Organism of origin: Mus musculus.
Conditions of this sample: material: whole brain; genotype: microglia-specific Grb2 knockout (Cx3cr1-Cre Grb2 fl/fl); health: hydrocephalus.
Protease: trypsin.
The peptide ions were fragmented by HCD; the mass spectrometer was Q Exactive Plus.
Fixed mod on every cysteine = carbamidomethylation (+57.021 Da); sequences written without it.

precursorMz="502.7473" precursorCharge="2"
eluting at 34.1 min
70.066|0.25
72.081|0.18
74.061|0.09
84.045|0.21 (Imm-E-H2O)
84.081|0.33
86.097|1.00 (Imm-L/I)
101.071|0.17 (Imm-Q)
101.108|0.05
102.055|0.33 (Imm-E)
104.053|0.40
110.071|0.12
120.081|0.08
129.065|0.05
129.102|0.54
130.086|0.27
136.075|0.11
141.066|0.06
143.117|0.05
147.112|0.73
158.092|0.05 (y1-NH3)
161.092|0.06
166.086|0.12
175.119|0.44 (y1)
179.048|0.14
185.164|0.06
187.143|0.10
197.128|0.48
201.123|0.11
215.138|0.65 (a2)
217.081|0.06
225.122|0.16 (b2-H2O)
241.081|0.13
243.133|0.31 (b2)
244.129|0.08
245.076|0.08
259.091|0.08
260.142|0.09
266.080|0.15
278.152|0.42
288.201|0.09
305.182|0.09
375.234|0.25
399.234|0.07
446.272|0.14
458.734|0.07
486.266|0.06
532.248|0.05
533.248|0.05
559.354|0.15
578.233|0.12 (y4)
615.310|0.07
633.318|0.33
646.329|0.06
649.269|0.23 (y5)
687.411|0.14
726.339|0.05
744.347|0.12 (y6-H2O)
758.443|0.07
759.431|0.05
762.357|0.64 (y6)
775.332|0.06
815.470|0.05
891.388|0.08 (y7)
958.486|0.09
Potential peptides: {"LELACQDR": "strong"}
Modifications: only the fixed ones
Formula: C40H69N13O15S
Theoretical neutral mass: 1003.4757 Da
Precursor error: +4.3 ppm
Share of listed intensity explained: 38%
Bond coverage: 5 of 7
Protein match: BTB/POZ domain-containing protein 8 (Btbd8, D3YUB6)
Taxon: Mus musculus
Order taken from the database: C5-D7
Probable co-eluting peptide: TSQQISALR (2+), giving 288.201 = y2; 446.272 = y4; 559.354 = y5; 687.411 = y6; 815.470 = y7